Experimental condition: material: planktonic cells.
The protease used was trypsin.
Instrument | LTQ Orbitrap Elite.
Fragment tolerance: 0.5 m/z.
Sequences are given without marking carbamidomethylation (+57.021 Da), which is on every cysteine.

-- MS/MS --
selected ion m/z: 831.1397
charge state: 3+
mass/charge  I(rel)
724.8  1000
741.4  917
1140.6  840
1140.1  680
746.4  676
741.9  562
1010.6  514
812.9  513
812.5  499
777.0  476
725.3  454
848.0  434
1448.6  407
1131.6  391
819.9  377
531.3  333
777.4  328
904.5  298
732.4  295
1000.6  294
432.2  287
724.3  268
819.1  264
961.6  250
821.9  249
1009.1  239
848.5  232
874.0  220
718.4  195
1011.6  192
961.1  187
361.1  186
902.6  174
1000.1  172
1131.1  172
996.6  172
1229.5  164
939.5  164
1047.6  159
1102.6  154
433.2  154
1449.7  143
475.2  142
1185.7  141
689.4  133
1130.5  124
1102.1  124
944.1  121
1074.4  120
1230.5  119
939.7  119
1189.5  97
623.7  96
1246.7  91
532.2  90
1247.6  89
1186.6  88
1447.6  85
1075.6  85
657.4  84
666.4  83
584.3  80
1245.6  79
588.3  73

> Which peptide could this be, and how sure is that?
VLGETALLAAAPAKPAGTLGTLWNR (confidence 99%)

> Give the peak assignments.
475.2 = y3; 584.3 = y11-H2O++; 588.3 = y4; 657.4 = y12++; 666.4 = b7-H2O; 689.4 = y5; 741.4 = y14++; 746.4 = y6; 777.0 = y15++; 812.9 = y16++; 848.0 = y17++; 874.0 = b19++; 904.5 = y18++; 939.5 = b10; 961.1 = y19++; 996.6 = y20++; 1000.1 = b22-H2O++; 1009.1 = b22++; 1010.6 = b11; 1011.6 = b11 13C; 1102.1 = b23++; 1140.6 = y23++; 1185.7 = y11; 1186.6 = y11 13C

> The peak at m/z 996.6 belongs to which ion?
m/z 996.6 represents y20++, namely the last 20 residues (ALLAAAPAKPAGTLGTLWNR), charge 2+.

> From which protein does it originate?
serine-type D-Ala-D-Ala carboxypeptidase (BAE27_11605, A0A1E7YKR7), residues 364 to 388.

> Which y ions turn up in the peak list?
y3, y4, y5, y6, y11, y12, y14, y15, y16, y17, y18, y19, y20 and y23.